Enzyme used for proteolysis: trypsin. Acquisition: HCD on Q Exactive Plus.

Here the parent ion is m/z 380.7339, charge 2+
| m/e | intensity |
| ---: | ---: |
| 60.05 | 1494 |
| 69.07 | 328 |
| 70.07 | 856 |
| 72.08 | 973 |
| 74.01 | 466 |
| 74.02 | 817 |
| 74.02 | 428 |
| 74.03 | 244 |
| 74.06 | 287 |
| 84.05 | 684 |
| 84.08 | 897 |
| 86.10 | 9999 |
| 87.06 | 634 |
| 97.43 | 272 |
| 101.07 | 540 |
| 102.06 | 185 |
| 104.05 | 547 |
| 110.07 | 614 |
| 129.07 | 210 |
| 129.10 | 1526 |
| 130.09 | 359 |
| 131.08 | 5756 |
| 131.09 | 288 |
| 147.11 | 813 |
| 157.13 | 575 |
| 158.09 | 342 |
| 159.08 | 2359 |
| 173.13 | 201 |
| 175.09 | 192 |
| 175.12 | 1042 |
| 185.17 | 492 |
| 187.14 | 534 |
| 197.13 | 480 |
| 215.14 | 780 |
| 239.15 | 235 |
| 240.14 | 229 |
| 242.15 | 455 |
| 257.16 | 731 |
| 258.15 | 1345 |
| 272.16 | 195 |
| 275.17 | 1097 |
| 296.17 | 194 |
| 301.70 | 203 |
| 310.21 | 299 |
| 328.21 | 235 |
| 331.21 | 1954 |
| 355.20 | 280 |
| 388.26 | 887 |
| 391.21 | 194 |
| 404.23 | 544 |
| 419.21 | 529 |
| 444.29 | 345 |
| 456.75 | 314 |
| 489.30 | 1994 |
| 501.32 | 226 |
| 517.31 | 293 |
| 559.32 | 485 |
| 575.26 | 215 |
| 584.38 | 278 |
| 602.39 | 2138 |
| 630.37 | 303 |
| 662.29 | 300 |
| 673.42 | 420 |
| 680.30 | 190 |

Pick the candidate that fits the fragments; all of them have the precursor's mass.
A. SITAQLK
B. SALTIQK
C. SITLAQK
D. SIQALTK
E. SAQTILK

Which one? B, SALTIQK. b and y ions with a match: 3 for A, 9 for B, 3 for C, 2 for D and 5 for E.

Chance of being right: 99%
Peak annotations: y1 147.11, y2 275.17, y3 388.26, y4 489.30, y5 602.39, y5^2 301.70, y6 673.42, b2 159.08, b3 272.16, y1-H2O 129.10, y1-NH3 130.09, y2-H2O 257.16, y2-NH3 258.15, y5-H2O 584.38, y6-H2O^2 328.21, b4-H2O 355.20, a1 60.05, a2 131.08, internal LT-CO 187.14, internal LT-H2O 197.13, internal LT 215.14, internal IQ 242.15, Imm-T 74.06, Imm-Q-NH3 84.05, Imm-K-NH3 84.08, Imm-L/I 86.10, Imm-Q 101.07